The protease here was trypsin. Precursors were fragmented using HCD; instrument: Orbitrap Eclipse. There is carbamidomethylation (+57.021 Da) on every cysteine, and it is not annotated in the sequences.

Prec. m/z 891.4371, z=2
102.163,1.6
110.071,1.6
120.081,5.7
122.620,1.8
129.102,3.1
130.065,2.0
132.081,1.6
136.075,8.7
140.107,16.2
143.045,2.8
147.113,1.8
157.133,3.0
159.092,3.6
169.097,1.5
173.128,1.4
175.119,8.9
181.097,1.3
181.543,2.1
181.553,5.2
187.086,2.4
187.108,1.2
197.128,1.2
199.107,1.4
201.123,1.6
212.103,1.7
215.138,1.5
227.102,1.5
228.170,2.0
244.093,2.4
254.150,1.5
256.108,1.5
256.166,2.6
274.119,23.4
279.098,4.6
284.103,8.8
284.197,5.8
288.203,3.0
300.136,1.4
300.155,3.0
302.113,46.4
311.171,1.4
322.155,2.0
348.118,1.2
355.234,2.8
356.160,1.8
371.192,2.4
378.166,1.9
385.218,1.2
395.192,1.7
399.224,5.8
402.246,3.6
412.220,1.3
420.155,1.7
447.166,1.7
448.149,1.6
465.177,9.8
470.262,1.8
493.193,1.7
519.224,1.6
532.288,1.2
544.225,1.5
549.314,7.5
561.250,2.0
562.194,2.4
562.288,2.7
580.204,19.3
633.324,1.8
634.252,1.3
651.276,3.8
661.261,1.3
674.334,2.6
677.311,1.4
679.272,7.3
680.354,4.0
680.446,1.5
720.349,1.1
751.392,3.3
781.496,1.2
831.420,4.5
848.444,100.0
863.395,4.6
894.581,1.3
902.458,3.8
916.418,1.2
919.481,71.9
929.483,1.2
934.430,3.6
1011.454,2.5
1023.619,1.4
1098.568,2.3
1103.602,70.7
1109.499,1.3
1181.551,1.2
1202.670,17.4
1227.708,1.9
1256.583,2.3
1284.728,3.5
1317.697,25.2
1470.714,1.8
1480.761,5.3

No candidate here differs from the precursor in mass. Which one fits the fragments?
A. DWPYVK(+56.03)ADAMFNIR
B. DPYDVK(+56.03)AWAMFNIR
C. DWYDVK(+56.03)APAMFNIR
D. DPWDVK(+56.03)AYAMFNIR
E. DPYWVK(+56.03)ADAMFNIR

C
Matched b and y ions by option: 8 for A, 6 for B, 18 for C, 6 for D and 6 for E.

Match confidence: 90%
Fragment ions:
| m/z | ion |
|---|---|
| 848.444 | y7 |
| 919.481 | y8 |
| 1103.602 | y9 |
| 302.113 | b2 |
| 1317.697 | y11 |
| 274.119 | a2 |
| 580.204 | b4 |
| 1202.670 | y10 |
| 465.177 | b3 |
| 175.119 | y1 |
| 284.103 | b2-H2O |
| 136.075 | imm(Y) |
| 549.314 | y4 |
| 679.272 | b5 |
| 399.224 | internal-DVK(+56.03) |
| 284.197 | internal-VK(+56.03) |
| 120.081 | imm(F) |
| 1480.761 | y12 |
| 863.395 | b6 |
| 279.098 | internal-YD |
| 831.420 | y7-NH3 |
| 680.354 | y5 |
| 651.276 | a5 |
| 902.458 | y8-NH3 |
| 402.246 | y3 |
| 159.092 | imm(W) |
| 934.430 | b7 |
| 751.392 | y6 |
| 288.203 | y2 |
| 355.234 | internal-VK(+56.03)A |
| 562.288 | internal-YDVK(+56.03) |
| 674.334 | internal-PAMFNI |
| 256.166 | internal-K(+56.03)A |
| 562.194 | b4-H2O |
| 561.250 | internal-PAMFN |
| 228.170 | internal-K(+56.03)A-CO |
| 378.166 | internal-YDV |
| 470.262 | internal-DVK(+56.03)A |
| 447.166 | b3-H2O |
| 169.097 | internal-AP |
| 300.136 | internal-PAM |
| 661.261 | b5-H2O |
| 916.418 | b7-H2O |
| 385.218 | y3-NH3 |
| 532.288 | y4-NH3 |